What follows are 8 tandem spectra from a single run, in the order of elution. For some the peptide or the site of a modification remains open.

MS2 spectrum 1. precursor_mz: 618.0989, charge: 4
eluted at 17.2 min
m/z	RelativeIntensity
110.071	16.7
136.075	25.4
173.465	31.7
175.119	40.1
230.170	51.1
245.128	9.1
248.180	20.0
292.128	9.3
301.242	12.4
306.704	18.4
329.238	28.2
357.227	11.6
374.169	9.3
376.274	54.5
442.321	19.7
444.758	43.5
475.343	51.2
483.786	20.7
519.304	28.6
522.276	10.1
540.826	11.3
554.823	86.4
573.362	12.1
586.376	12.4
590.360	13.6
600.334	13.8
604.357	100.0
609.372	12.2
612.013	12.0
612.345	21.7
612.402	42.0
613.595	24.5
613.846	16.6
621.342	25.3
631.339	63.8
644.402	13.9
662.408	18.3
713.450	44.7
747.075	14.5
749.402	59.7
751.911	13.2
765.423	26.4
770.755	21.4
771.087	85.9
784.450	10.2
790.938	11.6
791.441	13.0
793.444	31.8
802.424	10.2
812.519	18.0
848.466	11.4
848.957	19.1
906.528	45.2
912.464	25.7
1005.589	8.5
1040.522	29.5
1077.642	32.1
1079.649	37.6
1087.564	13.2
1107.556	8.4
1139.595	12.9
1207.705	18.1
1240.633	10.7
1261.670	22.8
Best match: (+229.16)-SK(+229.16)YEAAVPFESPK(+229.16)GDR selected as M+1
Probability: 80%
Runners-up: something else - 20%
Matched peaks:
m/z 175.119: y1
m/z 444.758: y6 2+
m/z 1261.670: y9
m/z 631.339: y9 2+
m/z 751.911: y12 2+
m/z 483.786: b4 2+
m/z 519.304: b5 2+
m/z 554.823: b6 2+
m/z 1207.705: b7
m/z 604.357: b7 2+
m/z 790.938: b10 2+
m/z 765.423: b15 3+
m/z 784.450: y5-NH3
m/z 613.595: parent-NH3 4+
m/z 374.169: int PFE
m/z 136.075: imm Y
m/z 230.170: tag ion
m/z 613.846: parent-NH3 4+ isotope
m/z 791.441: b10 2+ isotope

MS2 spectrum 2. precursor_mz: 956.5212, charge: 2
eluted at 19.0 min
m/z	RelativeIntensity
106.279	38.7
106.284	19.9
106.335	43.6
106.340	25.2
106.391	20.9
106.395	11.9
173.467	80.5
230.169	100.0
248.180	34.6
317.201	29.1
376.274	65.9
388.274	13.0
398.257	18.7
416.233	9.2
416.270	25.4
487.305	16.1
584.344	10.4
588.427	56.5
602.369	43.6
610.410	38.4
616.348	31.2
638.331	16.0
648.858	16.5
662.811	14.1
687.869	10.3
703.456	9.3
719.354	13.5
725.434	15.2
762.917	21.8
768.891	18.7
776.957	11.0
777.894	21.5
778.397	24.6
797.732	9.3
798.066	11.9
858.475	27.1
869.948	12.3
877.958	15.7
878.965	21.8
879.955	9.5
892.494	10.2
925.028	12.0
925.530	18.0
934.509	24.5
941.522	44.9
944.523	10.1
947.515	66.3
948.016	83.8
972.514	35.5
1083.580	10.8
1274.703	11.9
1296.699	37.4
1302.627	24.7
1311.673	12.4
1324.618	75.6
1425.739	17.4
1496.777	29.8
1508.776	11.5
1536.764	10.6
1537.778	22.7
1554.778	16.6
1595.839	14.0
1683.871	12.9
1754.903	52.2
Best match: (+229.16)-SVAEGGVTQEDLVK(+229.16) with a sodium ion in place of a proton (+21.982 Da) (unlocalised)
Probability: 90%
Matched peaks:
m/z 376.274: y1
m/z 588.427: y3
m/z 725.434: y4
m/z 1083.580: y7
m/z 1296.699: y10
m/z 1425.739: y11
m/z 1496.777: y12
m/z 1595.839: y13
m/z 317.201: b1
m/z 416.270: b2
m/z 487.305: b3
m/z 616.348: b4
m/z 1324.618: b11
m/z 1536.764: b13
m/z 398.257: b2-H2O
m/z 388.274: a2
m/z 1508.776: a13
m/z 947.515: parent-H2O 2+
m/z 948.016: parent-NH3 2+
m/z 230.169: tag ion

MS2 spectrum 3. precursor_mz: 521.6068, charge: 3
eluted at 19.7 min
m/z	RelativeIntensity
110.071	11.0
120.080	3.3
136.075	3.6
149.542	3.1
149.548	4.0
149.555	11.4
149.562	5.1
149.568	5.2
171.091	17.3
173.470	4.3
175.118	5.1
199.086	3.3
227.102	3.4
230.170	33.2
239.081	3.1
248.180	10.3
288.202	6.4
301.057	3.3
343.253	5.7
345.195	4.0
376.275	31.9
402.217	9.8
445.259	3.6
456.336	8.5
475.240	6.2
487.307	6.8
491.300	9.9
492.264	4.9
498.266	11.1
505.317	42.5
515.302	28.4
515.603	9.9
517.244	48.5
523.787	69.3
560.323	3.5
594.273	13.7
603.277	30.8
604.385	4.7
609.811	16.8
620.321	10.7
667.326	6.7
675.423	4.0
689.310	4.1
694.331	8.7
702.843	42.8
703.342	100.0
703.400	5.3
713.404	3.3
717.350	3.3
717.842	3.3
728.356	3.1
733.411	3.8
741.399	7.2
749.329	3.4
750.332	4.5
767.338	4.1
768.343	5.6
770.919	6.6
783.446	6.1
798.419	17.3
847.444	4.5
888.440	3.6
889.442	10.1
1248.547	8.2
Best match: (+229.16)-FDQLTTEPPER selected as M+1
Probability: 50%
Runners-up: something else - 50%
Matched peaks:
m/z 175.118: y1
m/z 498.266: y4
m/z 728.356: y6
m/z 492.264: b2
m/z 620.321: b3
m/z 733.411: b4
m/z 120.080: imm F
m/z 230.170: tag ion

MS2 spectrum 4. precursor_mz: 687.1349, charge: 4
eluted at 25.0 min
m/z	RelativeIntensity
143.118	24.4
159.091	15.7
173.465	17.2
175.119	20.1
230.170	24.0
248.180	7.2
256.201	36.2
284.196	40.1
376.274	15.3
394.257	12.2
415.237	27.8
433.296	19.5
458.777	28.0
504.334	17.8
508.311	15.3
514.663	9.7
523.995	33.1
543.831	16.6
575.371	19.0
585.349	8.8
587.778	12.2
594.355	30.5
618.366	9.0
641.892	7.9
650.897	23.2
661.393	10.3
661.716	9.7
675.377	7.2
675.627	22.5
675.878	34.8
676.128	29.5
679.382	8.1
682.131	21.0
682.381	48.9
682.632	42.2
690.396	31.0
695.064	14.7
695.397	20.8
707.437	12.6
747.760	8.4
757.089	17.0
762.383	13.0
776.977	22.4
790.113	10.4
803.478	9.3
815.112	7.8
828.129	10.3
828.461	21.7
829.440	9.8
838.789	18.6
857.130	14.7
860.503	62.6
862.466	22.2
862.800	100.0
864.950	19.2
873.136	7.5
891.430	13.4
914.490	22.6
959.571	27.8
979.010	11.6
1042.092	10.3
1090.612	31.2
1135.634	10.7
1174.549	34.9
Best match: (+229.16)-AK(+229.16)EEVATLLRPGEETWVNSR selected as M+2
Probability: 99%
Matched peaks:
m/z 175.119: y1
m/z 762.383: y6
m/z 891.430: y7
m/z 1174.549: y10
m/z 587.778: y10 2+
m/z 829.440: y14 2+
m/z 864.950: y15 2+
m/z 914.490: y16 2+
m/z 979.010: y17 2+
m/z 815.112: y19 3+
m/z 394.257: b3 2+
m/z 458.777: b4 2+
m/z 508.311: b5 2+
m/z 543.831: b6 2+
m/z 594.355: b7 2+
m/z 650.897: b8 2+
m/z 707.437: b9 2+
m/z 523.995: b10 3+
m/z 618.366: b13 3+
m/z 1042.092: b15 2+
m/z 695.064: b15 3+
m/z 757.089: b16 3+
m/z 790.113: b17 3+
m/z 828.129: b18 3+
m/z 857.130: b19 3+
m/z 585.349: b7-H2O 2+
m/z 641.892: b8-H2O 2+
m/z 776.977: b10-NH3 2+
m/z 682.131: parent-H2O 4+
m/z 682.381: parent-NH3 4+
m/z 159.091: imm W
m/z 230.170: tag ion
m/z 682.632: parent-NH3 4+ isotope
m/z 695.397: b15 3+ isotope
m/z 828.461: b18 3+ isotope

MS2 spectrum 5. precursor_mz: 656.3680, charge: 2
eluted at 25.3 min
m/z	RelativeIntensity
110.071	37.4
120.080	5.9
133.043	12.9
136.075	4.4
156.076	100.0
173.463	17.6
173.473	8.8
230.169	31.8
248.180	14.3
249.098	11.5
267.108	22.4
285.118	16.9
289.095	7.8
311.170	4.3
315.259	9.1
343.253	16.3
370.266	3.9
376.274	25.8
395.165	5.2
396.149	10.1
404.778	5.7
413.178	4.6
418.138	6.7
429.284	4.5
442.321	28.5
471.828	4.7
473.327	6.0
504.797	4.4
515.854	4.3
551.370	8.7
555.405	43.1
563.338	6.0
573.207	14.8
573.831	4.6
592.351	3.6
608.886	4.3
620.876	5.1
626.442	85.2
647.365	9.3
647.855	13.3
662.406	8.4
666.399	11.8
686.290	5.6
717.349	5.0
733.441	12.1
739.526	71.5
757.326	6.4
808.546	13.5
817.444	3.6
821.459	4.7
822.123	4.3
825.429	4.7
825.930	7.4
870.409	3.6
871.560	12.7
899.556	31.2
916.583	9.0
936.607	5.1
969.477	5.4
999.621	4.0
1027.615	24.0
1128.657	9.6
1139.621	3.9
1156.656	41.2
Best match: (+229.16)-LVIALC(+57.02)QEH
Probability: 99%
Matched peaks:
m/z 156.076: y1
m/z 285.118: y2
m/z 413.178: y3
m/z 573.207: y4
m/z 686.290: y5
m/z 757.326: y6
m/z 870.409: y7
m/z 969.477: y8
m/z 343.253: b1
m/z 442.321: b2
m/z 555.405: b3
m/z 626.442: b4
m/z 739.526: b5
m/z 899.556: b6
m/z 1027.615: b7
m/z 1156.656: b8
m/z 267.108: y2-H2O
m/z 395.165: y3-H2O
m/z 396.149: y3-NH3
m/z 1139.621: b8-NH3
m/z 315.259: a1
m/z 871.560: a6
m/z 999.621: a7
m/z 1128.657: a8
m/z 647.365: parent-H2O 2+
m/z 647.855: parent-NH3 2+
m/z 289.095: int C(+57.02)Q
m/z 418.138: int C(+57.02)QE
m/z 110.071: imm H
m/z 133.043: imm C(cam)
m/z 230.169: tag ion

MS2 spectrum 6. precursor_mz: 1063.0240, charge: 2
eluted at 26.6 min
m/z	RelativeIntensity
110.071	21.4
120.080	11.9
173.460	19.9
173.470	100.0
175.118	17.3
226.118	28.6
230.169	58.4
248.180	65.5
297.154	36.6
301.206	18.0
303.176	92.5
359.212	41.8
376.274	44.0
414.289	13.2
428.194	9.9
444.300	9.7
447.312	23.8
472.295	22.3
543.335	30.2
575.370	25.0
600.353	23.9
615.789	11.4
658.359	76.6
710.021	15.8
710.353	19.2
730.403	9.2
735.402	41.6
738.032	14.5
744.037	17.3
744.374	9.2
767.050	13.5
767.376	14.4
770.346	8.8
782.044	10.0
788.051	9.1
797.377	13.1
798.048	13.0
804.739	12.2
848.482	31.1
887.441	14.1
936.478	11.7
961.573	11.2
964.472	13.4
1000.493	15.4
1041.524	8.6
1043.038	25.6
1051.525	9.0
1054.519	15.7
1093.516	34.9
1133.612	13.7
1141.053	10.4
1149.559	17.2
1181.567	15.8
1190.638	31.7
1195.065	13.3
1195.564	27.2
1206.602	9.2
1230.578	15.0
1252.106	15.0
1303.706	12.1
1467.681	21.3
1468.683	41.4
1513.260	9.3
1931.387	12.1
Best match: (+229.16)-EIAN(+0.98)AYTELNNPFDQR
Probability: 60%
Runners-up: something else - 40%
Matched peaks:
m/z 175.118: y1
m/z 303.176: y2
m/z 1467.681: y12
m/z 359.212: b1
m/z 472.295: b2
m/z 543.335: b3
m/z 658.359: b4
m/z 444.300: a2
m/z 120.080: imm F
m/z 230.169: tag ion

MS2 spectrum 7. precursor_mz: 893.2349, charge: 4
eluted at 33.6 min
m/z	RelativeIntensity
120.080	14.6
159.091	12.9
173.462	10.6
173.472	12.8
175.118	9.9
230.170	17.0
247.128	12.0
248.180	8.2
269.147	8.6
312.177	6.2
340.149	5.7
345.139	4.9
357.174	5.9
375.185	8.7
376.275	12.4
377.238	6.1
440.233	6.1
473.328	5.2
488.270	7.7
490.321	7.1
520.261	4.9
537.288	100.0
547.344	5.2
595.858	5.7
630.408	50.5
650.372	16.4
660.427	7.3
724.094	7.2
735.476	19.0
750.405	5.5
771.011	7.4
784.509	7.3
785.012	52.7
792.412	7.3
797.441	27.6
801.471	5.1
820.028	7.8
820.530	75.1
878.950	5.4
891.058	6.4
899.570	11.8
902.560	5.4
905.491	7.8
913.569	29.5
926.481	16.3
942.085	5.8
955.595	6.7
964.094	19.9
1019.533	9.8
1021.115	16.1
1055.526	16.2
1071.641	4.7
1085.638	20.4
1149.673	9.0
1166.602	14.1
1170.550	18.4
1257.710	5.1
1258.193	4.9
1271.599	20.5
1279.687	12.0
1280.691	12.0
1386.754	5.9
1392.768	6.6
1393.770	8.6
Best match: (+229.16)-FIGIIEK(+229.16)PLVAWTNEQTDEEFIPQHR selected as M+1
Probability: 99%
Matched peaks:
m/z 175.118: y1
m/z 312.177: y2
m/z 440.233: y3
m/z 537.288: y4
m/z 269.147: y4 2+
m/z 650.372: y5
m/z 797.441: y6
m/z 926.481: y7
m/z 1055.526: y8
m/z 1170.550: y9
m/z 1271.599: y10
m/z 377.238: b1
m/z 490.321: b2
m/z 547.344: b3
m/z 660.427: b4
m/z 902.560: b6
m/z 630.408: b7 2+
m/z 735.476: b9 2+
m/z 785.012: b10 2+
m/z 820.530: b11 2+
m/z 913.569: b12 2+
m/z 964.094: b13 2+
m/z 1021.115: b14 2+
m/z 1085.638: b15 2+
m/z 1149.673: b16 2+
m/z 1257.710: b18 2+
m/z 1386.754: b20 2+
m/z 520.261: y4-NH3
m/z 345.139: int TNE
m/z 120.080: imm F
m/z 159.091: imm W
m/z 230.170: tag ion

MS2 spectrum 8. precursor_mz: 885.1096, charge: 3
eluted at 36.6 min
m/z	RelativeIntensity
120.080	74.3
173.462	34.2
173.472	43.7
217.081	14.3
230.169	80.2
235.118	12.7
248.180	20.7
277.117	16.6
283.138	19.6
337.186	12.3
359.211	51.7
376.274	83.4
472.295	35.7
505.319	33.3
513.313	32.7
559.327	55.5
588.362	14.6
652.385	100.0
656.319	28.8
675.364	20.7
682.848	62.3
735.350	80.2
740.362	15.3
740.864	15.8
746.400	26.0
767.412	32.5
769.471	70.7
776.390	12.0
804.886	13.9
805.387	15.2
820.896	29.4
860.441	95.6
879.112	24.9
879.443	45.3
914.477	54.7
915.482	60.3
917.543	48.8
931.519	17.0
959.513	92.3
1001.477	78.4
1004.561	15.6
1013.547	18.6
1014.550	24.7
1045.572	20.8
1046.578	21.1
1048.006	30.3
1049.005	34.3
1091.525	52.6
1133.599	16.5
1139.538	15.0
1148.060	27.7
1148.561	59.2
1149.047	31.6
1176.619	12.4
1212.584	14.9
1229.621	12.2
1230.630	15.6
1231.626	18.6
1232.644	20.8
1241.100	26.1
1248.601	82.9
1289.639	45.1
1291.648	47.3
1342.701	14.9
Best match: (+229.16)-EISPLFEEDISEVFDFEK(+229.16) and a sodium ion in place of a proton (+21.982 Da), position not fixed by the fragments
Probability: 90%
Matched peaks:
m/z 376.274: y1
m/z 505.319: y2
m/z 652.385: y3
m/z 767.412: y4
m/z 914.477: y5
m/z 1013.547: y6
m/z 1229.621: y8
m/z 1342.701: y9
m/z 740.362: y10 2+
m/z 804.886: y11 2+
m/z 1048.006: y15 2+
m/z 1091.525: y16 2+
m/z 1148.060: y17 2+
m/z 359.211: b1
m/z 472.295: b2
m/z 559.327: b3
m/z 769.471: b5
m/z 1045.572: b7
m/z 1212.584: y8-NH3
m/z 1139.538: y17-NH3 2+
m/z 879.112: parent-H2O 3+
m/z 879.443: parent-NH3 3+
m/z 120.080: imm F
m/z 230.169: tag ion
m/z 740.864: y10 2+ isotope
m/z 805.387: y11 2+ isotope
m/z 915.482: y5 isotope
m/z 1046.578: b7 isotope
m/z 1148.561: y17 2+ isotope
m/z 1230.630: y8 isotope
m/z 1231.626: y8 2nd isotope

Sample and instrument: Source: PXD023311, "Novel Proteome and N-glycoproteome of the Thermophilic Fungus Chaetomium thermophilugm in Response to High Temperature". Species: Thermochaetoides thermophila. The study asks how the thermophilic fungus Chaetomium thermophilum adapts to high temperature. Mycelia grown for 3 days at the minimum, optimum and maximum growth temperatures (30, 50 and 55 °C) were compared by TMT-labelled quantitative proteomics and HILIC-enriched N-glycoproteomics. The sample: strain: CGMCC 3.17990; material: mycelium; medium: CCM medium; time: 3 days growth; temperature: 30, 50 and 55 °C mixed in one TMT set; fraction: 7. Digestion protease: trypsin. Instrument: Q Exactive Plus; fragmentation: HCD.